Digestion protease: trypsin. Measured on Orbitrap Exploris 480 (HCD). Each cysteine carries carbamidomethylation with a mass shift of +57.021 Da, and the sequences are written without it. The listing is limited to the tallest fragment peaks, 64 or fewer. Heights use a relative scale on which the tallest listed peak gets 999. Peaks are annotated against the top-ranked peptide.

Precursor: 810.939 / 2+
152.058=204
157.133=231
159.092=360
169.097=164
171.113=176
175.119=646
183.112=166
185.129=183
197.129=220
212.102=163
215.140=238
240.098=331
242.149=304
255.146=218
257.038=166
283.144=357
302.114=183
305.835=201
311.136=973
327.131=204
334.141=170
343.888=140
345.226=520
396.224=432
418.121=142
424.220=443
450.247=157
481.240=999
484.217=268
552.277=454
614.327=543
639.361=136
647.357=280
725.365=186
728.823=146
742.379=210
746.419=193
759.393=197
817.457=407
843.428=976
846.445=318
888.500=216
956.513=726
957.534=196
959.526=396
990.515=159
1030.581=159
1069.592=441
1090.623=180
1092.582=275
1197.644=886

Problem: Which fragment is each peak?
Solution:
| m/z | ion |
|---|---|
| 175.119 | y1 +R |
| 345.226 | y3 +GL |
| 614.327 | y6 +GPD |
| 742.379 | y7 +Q |
| 843.428 | y8 +T |
| 956.513 | y9 +I |
| 1069.592 | y10 +L |
| 1197.644 | y12 +GA |
| 240.098 | b2 +[Gln->pyro-Glu]-QQ |
| 311.136 | b3 +A |
| 424.220 | b4 +I |
| 481.240 | b5 +G |
| 552.277 | b6 +A |
| 725.365 | y7-NH3 |
| 746.419 | y15-H2O²⁺ |
| 647.357 | b7-H2O |
| 990.515 | b10-NH3 |
| 212.102 | a2 |
| 283.144 | a3 |
| 396.224 | a4 |
| 157.133 | internal AI-CO |
| 171.113 | internal IG |
| 185.129 | internal AI |
| 197.129 | internal IT-H2O |
| 215.140 | internal IT |
| 242.149 | internal AIG |
| 327.131 | internal GPDG |

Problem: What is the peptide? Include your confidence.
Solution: [Gln->pyro-Glu]-QQAIGALITQGPDGLR (prob. 99%)

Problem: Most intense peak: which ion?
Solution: What appears at m/z 481.240 is b5, namely the first 5 residues (QQAIG), charge 1+.

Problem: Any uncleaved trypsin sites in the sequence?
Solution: Count: 0.

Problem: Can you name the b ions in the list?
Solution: b2, b3, b4, b5 and b6.

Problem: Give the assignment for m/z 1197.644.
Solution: That peak, m/z 1197.644, is y12: the last 12 residues (GALITQGPDGLR), charge 1+.